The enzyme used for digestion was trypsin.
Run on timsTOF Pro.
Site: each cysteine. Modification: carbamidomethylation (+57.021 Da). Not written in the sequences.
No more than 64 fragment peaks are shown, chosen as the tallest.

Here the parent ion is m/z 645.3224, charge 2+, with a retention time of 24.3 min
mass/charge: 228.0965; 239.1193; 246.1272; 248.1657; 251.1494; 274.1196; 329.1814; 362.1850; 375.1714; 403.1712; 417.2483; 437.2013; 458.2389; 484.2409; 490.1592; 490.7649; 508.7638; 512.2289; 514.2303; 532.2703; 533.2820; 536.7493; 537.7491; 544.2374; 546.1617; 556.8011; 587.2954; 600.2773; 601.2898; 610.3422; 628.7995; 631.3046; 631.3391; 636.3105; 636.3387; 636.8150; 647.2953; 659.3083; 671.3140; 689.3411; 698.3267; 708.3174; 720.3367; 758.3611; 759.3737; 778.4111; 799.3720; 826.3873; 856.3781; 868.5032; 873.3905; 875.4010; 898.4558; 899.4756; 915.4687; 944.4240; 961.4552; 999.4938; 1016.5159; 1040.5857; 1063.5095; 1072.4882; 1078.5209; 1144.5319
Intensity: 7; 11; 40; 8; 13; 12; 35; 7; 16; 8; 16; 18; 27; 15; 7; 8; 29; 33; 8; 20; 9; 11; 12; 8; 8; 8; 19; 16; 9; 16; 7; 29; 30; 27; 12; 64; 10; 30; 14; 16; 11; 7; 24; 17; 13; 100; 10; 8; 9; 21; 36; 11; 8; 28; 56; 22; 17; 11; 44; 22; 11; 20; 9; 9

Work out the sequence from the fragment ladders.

Precursor m/z 645.3224, charge 2+, neutral mass 1288.630 Da.

In the y series, reading runs from the C-terminus and begins at water plus a proton (19.018):
y ion 417.2483: +398.2305 = a stretch that the mass alone does not identify
y ion 532.2703: +115.0220 = D
y ion 631.3391: +99.0688 = V
y ion 778.4111: +147.0720 = F
y ion 915.4687: +137.0576 = H
y ion 1016.5159: +101.0472 = T
Subtract the last y ion from the whole peptide (MH+): 273.12 = a gap that fits C(+57.02) + L/I, or S + W (order open)

b ions: N-terminus first, starting mass one proton (1.007):
b2 274.1196: +273.1123 = a gap that fits C(+57.02) + L/I, or S + W (order open)
b3 375.1714: +101.0518 = T
b4 512.2289: +137.0575 = H
b5 659.3083: +147.0794 = F
b6 758.3611: +99.0528 = V
b7 873.3905: +115.0294 = D
b8 944.4240: +71.0335 = A
b9 1072.4882: +128.0642 = Q
The last b ion falls 199.14 short of MH+ minus water, which corresponds to a gap that fits A + K (order open)

These steps get as far as <273.1123>THFVDAQ<199.14>, leaving the gaps open.

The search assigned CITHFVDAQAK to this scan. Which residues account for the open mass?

Gap 273.1123 -> C[Carbamidomethyl]I (273.115)
Gap 199.14 -> AK (199.132)
Its calculated mass is 1288.623 Da, and the precursor gives 1288.630.

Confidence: 99%
What each peak is:
- 246.1272: a2
- 274.1196: b2
- 329.1814: y3-NH3
- 375.1714: b3
- 417.2483: y4
- 437.2013: b7(2+)
- 458.2389: y8(2+)
- 508.7638: y9(2+)
- 512.2289: b4
- 532.2703: y5
- 536.7493: b9(2+)
- 556.8011: y10-NH3(2+)
- 631.3046: a5
- 631.3391: y6
- 636.3105: precursor-H2O(2+)
- 636.8150: precursor-NH3(2+)
- 659.3083: b5
- 758.3611: b6
- 778.4111: y7
- 873.3905: b7
- 898.4558: y8-NH3
- 915.4687: y8
- 944.4240: b8
- 999.4938: y9-NH3
- 1016.5159: y9
- 1072.4882: b9